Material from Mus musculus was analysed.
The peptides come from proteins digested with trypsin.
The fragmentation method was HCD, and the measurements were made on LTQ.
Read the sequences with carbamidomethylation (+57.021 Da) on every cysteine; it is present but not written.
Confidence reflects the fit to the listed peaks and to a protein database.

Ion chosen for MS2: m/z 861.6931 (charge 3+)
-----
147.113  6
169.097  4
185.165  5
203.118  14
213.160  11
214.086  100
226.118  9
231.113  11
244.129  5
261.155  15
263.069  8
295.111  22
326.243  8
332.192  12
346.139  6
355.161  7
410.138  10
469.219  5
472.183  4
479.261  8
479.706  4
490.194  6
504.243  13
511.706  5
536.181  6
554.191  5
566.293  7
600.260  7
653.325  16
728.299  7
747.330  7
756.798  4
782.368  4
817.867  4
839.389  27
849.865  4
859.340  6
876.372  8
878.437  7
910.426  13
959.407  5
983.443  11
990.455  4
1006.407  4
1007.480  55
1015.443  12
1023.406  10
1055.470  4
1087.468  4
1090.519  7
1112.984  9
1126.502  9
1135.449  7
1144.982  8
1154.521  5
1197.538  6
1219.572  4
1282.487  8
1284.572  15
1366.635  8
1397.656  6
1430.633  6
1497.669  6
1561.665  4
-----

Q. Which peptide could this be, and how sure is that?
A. FM[Oxidation]DGSPYAHMFEM[Oxidation]PAGESSFANK
Certainty: highly likely
Competing matches: none

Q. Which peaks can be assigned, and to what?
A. y(1) (147.11), int(PA) (169.10), int(PAG) (226.12), b(2)-CH4SO (231.11), y(2)-NH3 (244.13), y(2) (261.16), int(M[Oxidation]D) (263.07), b(2) (295.11), y(3) (332.19), b(3)-CH4SO (346.14), int(PAGE) (355.16), b(3) (410.14), int(PYAH) (469.22), y(4) (479.26), b(5)-CH4SO (490.19), y(10)++ (504.24), b(9)++ (511.71), b(5)-H2O (536.18), b(5) (554.19), y(5) (566.29), int(PYAHM) (600.26), y(6) (653.33), int(PYAHMF) (747.33), y(7) (782.37), y(15)-CH4SO++ (817.87), y(8) (839.39), y(15)++ (849.87), y(16)-H2O++ (876.37), y(9) (910.43), y(18)-CH4SO++ (983.44), y(10)-NH3 (990.46), y(10) (1007.48), y(18)++ (1015.44), y(20)-CH4SO++ (1055.47), y(20)++ (1087.47), y(11)-CH4SO (1090.52), y(21)-CH4SO++ (1112.98), y(21)++ (1144.98), y(11) (1154.52), y(13)-CH4SO (1366.64), y(13) (1430.63), y(14)-CH4SO (1497.67), y(14) (1561.67)

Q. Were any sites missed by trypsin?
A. It has none.